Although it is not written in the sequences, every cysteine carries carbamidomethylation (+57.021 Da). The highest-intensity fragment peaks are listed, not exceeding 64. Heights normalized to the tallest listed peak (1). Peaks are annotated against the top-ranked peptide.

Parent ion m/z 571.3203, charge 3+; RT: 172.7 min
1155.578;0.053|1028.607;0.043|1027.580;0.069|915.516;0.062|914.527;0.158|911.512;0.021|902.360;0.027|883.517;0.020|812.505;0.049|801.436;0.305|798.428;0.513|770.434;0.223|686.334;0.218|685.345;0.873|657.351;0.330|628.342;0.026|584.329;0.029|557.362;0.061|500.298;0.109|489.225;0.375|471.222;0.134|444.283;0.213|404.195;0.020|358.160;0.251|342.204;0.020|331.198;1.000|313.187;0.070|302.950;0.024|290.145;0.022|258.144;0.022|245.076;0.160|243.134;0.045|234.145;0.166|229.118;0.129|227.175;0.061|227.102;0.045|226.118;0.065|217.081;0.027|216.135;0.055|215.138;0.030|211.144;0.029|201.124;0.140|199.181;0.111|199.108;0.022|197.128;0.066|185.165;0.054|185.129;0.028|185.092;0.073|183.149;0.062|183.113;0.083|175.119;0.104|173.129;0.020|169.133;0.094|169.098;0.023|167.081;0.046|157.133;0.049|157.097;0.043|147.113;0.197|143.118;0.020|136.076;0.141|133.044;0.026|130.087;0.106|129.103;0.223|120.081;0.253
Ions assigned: 147.113: y(1) +K | 234.145: y(2) +S | 331.198: y(3) +P | 444.283: y(4) +L | 557.362: y(5) +I | 801.436: y(7) +DE | 914.527: y(8) +I | 489.225: b(4) | 685.345: b(6) +PV | 798.428: b(7) +I | 911.512: b(8) +I | 1155.578: b(10) +DE | 129.103: y(1)-H2O | 130.087: y(1)-NH3 | 216.135: y(2)-H2O | 313.187: y(3)-H2O | 157.097: y(3)-H2O++ | 657.351: a(6) | 770.434: a(7) | 883.517: a(8) | 167.081: internal PS-H2O | 169.133: internal PV-CO | 183.149: internal LP-CO | 185.092: internal PS | 197.128: internal PV | 199.108: internal TP | 199.181: internal II-CO | 201.124: internal ID-CO | 211.144: internal LP | 215.138: internal EI-CO | 217.081: internal DE-CO | 227.175: internal II | 229.118: internal ID | 243.134: internal EI | 245.076: internal DE | 342.204: internal IID | 358.160: internal IDE | 133.044: Imm-C(cam)
ID: RCATPVIIDEILPSK [near certain, 99%]
PTMs: only the fixed ones
Molecular formula: C75H130N20O23S
Share of listed intensity explained: 79%
Bonds covered: 9 of 14
Organism: Homo sapiens
Measured neutral mass: 1710.939 Da

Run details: Biological source: Homo sapiens. Sample details: material: cell line; strain: HEYA8. Digestion of the proteins employed trypsin. Precursors were fragmented using HCD.